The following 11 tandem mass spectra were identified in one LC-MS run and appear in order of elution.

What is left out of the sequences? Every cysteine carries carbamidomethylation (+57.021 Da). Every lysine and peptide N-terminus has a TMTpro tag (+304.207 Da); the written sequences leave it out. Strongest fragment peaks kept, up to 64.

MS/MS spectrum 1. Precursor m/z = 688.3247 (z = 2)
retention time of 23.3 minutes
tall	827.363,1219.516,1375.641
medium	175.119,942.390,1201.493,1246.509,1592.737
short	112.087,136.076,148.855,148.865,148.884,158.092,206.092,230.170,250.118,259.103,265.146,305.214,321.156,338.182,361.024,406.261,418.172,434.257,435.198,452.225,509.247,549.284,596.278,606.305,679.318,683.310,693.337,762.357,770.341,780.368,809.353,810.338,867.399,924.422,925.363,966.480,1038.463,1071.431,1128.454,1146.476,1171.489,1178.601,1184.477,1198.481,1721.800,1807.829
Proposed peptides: {"EDGSSSGNYR": 0.99}
Modified residues: only the fixed ones; Matched intensity: 46%
Identified fragments:
* 175.12 = y1
* 338.18 = y2
* 452.23 = y3
* 509.25 = y4
* 596.28 = y5
* 683.31 = y6
* 770.34 = y7
* 827.36 = y8
* 942.39 = y9
* 434.26 = b1
* 549.28 = b2
* 606.31 = b3
* 693.34 = b4
* 780.37 = b5
* 867.40 = b6
* 924.42 = b7
* 1038.46 = b8
* 158.09 = y1-NH3
* 321.16 = y2-NH3
* 435.20 = y3-NH3
* 809.35 = y8-H2O
* 810.34 = y8-NH3
* 925.36 = y9-NH3
* 762.36 = b5-H2O
* 406.26 = a1
* 679.32 = precursor-H2O++
* 1375.64 = precursor
* 259.10 = int SGN
* 112.09 = R-NH3 immonium
* 136.08 = Y immonium
* 305.21 = cleaved tag

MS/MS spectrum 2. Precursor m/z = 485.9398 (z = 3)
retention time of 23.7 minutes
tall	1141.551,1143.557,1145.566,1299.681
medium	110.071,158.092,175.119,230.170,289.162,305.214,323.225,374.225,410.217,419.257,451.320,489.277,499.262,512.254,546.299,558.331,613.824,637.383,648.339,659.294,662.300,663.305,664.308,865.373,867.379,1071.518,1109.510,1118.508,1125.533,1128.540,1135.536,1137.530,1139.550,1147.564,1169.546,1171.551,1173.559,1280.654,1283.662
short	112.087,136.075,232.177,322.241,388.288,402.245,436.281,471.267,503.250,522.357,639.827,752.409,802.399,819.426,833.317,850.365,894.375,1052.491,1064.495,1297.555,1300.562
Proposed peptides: {"NREDGEK": 0.90}
Modified residues: only the fixed ones; Matched intensity: 15%; Species: Mus musculus
Identified fragments:
* 451.32 = y1
* 637.38 = y3
* 752.41 = y4
* 419.26 = b1
* 819.43 = b4
* 410.22 = b4++
* 503.25 = b6++
* 558.33 = b2-NH3
* 802.40 = b4-NH3
* 112.09 = R-NH3 immonium
* 305.21 = cleaved tag

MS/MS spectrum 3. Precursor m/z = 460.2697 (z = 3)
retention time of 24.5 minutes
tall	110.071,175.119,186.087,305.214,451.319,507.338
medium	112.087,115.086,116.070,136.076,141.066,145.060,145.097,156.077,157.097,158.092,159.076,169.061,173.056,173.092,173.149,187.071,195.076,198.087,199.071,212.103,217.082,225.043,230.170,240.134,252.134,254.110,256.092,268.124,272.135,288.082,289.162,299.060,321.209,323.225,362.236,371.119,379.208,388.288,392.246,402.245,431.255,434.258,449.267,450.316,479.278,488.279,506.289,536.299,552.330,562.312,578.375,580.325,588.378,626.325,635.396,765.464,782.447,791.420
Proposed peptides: {"SSTPNHK": 0.95}
Modified residues: only the fixed ones; Matched intensity: 36%; Species: Mus musculus
Identified fragments:
* 451.32 = y1
* 588.38 = y2
* 392.25 = b1
* 479.28 = b2
* 580.33 = b3
* 791.42 = b5
* 782.45 = y4-NH3
* 562.31 = b3-H2O
* 552.33 = a3
* 110.07 = H immonium
* 305.21 = cleaved tag

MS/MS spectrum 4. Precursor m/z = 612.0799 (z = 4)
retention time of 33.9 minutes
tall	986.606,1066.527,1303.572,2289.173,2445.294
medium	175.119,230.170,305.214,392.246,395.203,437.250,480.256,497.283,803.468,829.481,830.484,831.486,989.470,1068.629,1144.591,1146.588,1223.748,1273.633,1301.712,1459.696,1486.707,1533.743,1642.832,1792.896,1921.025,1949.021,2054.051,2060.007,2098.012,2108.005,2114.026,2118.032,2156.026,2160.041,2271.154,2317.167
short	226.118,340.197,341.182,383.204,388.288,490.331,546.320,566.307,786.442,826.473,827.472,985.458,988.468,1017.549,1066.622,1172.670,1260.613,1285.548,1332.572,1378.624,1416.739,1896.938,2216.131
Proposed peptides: {"SPGTRPEDEADGKPPQR": 0.99}
Modified residues: only the fixed ones; Matched intensity: 37%; Species: Mus musculus
Identified fragments:
* 175.12 = y1
* 497.28 = y4
* 986.61 = y6
* 1172.67 = y8
* 1301.71 = y9
* 1416.74 = y10
* 1642.83 = y12
* 2054.05 = y16
* 392.25 = b1
* 546.32 = b3
* 803.47 = b5
* 1144.59 = b8
* 1273.63 = b9
* 1459.70 = b11
* 1949.02 = b13
* 383.20 = y3-NH3
* 480.26 = y4-NH3
* 786.44 = b5-NH3
* 1921.03 = a13
* 2445.29 = precursor
* 305.21 = cleaved tag

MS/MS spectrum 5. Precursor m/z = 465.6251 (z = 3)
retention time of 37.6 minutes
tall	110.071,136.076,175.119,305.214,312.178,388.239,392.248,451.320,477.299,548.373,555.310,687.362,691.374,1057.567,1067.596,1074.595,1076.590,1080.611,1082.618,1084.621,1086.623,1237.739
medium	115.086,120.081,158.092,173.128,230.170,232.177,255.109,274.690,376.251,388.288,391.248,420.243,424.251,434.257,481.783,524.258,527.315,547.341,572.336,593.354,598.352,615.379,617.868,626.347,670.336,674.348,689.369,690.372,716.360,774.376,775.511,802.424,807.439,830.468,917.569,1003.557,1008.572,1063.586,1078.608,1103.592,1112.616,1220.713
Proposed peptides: {"ATVRDPK": 0.90}
Modified residues: only the fixed ones; Matched intensity: 16%; Species: Mus musculus
Identified fragments:
* 451.32 = y1
* 548.37 = y2
* 274.69 = y2++
* 376.25 = b1
* 477.30 = b2
* 424.25 = b5++
* 830.47 = b5-NH3
* 305.21 = cleaved tag

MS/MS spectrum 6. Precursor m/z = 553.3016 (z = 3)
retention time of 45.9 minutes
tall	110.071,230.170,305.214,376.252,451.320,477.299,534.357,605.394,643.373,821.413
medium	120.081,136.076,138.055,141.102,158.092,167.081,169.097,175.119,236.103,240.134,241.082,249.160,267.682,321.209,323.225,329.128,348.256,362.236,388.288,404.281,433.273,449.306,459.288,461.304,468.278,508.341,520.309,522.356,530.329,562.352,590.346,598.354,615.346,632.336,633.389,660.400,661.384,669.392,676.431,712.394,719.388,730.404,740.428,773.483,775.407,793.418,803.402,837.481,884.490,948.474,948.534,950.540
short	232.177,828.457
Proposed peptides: {"ATPSCPAAM(ox)K": 0.99}
Modified residues: oxidation on M9; Matched intensity: 57%; Species: Mus musculus
Identified fragments:
* 451.32 = y1
* 598.35 = y2
* 669.39 = y3
* 740.43 = y4
* 837.48 = y5
* 376.25 = b1
* 477.30 = b2
* 661.38 = b4
* 821.41 = b5
* 534.36 = y2-CH4SO
* 605.39 = y3-CH4SO
* 676.43 = y4-CH4SO
* 773.48 = y5-CH4SO
* 459.29 = b2-H2O
* 643.37 = b4-H2O
* 803.40 = b5-H2O
* 348.26 = a1
* 449.31 = a2
* 633.39 = a4
* 793.42 = a5
* 240.13 = int PAA
* 329.13 = int CPA
* 305.21 = cleaved tag

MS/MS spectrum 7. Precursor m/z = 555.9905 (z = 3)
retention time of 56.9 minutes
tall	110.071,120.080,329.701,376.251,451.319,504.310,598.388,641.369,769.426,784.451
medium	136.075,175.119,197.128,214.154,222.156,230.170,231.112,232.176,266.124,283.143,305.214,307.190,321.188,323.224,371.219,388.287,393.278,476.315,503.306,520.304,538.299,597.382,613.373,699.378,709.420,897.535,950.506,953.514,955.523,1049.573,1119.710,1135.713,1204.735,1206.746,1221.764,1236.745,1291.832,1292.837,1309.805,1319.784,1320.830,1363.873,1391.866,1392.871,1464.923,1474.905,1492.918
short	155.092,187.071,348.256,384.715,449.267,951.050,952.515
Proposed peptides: {"AQHQLGEFK": 0.99}
Modified residues: only the fixed ones; Matched intensity: 56%; Species: Mus musculus
Identified fragments:
* 451.32 = y1
* 598.39 = y2
* 784.45 = y4
* 897.54 = y5
* 449.27 = y5++
* 376.25 = b1
* 504.31 = b2
* 641.37 = b3
* 321.19 = b3++
* 769.43 = b4
* 709.42 = y3-H2O
* 348.26 = a1
* 476.32 = a2
* 613.37 = a3
* 187.07 = int GE
* 266.12 = int QH
* 110.07 = H immonium
* 120.08 = F immonium
* 305.21 = cleaved tag

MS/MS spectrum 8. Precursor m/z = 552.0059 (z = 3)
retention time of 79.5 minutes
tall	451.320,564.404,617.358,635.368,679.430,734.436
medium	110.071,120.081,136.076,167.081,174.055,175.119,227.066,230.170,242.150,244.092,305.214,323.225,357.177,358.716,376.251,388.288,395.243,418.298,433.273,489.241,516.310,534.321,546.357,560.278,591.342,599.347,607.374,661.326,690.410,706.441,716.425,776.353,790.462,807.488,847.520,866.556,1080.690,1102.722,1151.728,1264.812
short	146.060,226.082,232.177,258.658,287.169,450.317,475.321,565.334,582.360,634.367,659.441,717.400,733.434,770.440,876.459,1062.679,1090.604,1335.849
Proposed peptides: {"QTTVIQDLK": 0.99}
Modified residues: only the fixed ones; Matched intensity: 61%; Species: Mus musculus
Identified fragments:
* 451.32 = y1
* 564.40 = y2
* 679.43 = y3
* 807.49 = y4
* 433.27 = b1
* 534.32 = b2
* 635.37 = b3
* 734.44 = b4
* 847.52 = b5
* 1090.60 = b7
* 790.46 = y4-NH3
* 395.24 = y4-H2O++
* 516.31 = b2-H2O
* 617.36 = b3-H2O
* 716.43 = b4-H2O
* 607.37 = a3
* 706.44 = a4
* 242.15 = int IQ
* 244.09 = int QD
* 357.18 = int IQD
* 305.21 = cleaved tag

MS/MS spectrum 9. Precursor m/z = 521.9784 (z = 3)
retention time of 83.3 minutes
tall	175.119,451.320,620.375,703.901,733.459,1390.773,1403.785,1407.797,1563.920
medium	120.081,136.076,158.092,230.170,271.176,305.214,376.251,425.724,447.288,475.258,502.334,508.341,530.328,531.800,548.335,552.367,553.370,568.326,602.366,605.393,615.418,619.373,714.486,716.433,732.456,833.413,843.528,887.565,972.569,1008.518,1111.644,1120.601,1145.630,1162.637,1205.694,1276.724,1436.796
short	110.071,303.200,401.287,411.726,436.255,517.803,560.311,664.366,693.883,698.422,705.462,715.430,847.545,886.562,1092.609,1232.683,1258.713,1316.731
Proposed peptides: {"MREEVITLIR": 0.99}
Modified residues: only the fixed ones; Matched intensity: 30%; Species: Mus musculus
Identified fragments:
* 175.12 = y1
* 401.29 = y3
* 502.33 = y4
* 615.42 = y5
* 714.49 = y6
* 843.53 = y7
* 972.57 = y8
* 436.26 = b1
* 425.72 = b4++
* 475.26 = b5++
* 531.80 = b6++
* 1276.72 = b8
* 158.09 = y1-NH3
* 271.18 = y2-NH3
* 1111.64 = y9-NH3
* 833.41 = b4-NH3
* 1145.63 = b7-H2O
* 1258.71 = b8-H2O
* 1563.92 = precursor
* 305.21 = cleaved tag

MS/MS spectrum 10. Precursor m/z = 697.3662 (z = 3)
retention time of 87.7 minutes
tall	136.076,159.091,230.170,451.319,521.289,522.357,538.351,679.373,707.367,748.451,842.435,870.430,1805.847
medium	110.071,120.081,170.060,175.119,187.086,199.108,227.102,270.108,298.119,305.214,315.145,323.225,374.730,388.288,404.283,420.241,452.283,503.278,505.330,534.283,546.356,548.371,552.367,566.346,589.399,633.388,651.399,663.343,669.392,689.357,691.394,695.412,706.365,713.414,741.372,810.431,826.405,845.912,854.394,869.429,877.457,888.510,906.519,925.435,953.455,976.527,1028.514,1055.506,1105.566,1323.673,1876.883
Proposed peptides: {"DTWYWQGTPEAK": 0.99}
Modified residues: only the fixed ones; Matched intensity: 63%; Species: Mus musculus
Identified fragments:
* 451.32 = y1
* 522.36 = y2
* 651.40 = y3
* 748.45 = y4
* 374.73 = y4++
* 906.52 = y6
* 420.24 = b1
* 521.29 = b2
* 707.37 = b3
* 870.43 = b4
* 505.33 = y2-NH3
* 633.39 = y3-H2O
* 888.51 = y6-H2O
* 503.28 = b2-H2O
* 689.36 = b3-H2O
* 679.37 = a3
* 842.44 = a4
* 199.11 = int TP
* 227.10 = int PE
* 315.15 = int WQ
* 136.08 = Y immonium
* 159.09 = W immonium
* 305.21 = cleaved tag

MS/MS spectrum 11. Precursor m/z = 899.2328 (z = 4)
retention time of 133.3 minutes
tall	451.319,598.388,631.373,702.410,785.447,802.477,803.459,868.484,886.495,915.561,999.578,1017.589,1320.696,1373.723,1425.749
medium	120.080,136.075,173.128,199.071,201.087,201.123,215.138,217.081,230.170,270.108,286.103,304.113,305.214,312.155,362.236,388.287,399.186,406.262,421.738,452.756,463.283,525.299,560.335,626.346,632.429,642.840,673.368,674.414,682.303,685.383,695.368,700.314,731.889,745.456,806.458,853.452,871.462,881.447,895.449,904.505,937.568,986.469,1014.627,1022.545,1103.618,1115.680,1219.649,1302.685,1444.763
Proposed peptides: {"TGPAATTLSDTAAAESLVDSSEVTVIGFFK": 0.99}
Modified residues: only the fixed ones; Matched intensity: 71%; Species: Mus musculus
Identified fragments:
* 451.32 = y1
* 598.39 = y2
* 745.46 = y3
* 802.48 = y4
* 915.56 = y5
* 1014.63 = y6
* 1115.68 = y7
* 406.26 = b1
* 463.28 = b2
* 560.34 = b3
* 631.37 = b4
* 702.41 = b5
* 803.46 = b6
* 904.51 = b7
* 1017.59 = b8
* 1219.65 = b10
* 1320.70 = b11
* 1022.55 = y16-NH3++
* 785.45 = b6-H2O
* 886.50 = b7-H2O
* 999.58 = b8-H2O
* 1302.69 = b11-H2O
* 1373.72 = b12-H2O
* 1444.76 = b13-H2O
* 674.41 = a5
* 173.13 = int LS-CO
* 199.07 = int DT-H2O
* 201.09 = int AE
* 201.12 = int LS
* 215.14 = int TL
* 217.08 = int DT
* 286.10 = int SDT-H2O
* 304.11 = int SDT
* 120.08 = F immonium
* 305.21 = cleaved tag

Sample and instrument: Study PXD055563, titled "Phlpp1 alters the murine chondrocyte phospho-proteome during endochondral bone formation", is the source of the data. The biological material was derived from Mus musculus. The study asks whether the phosphatases Phlpp1 and Phlpp2 regulate endochondral ossification and how their loss changes chondrocyte signaling. Chondrocytes from wild type, Phlpp1-/-, Phlpp2-/- and Phlpp1/2 double knockout mice were profiled by TMTpro-multiplexed total and phospho-proteomics, alongside transcriptomics. The sample: material: chondrocytes; extract: total protein (unenriched); fraction: 06. The proteins were cleaved with trypsin. Recorded on Orbitrap Fusion Lumos.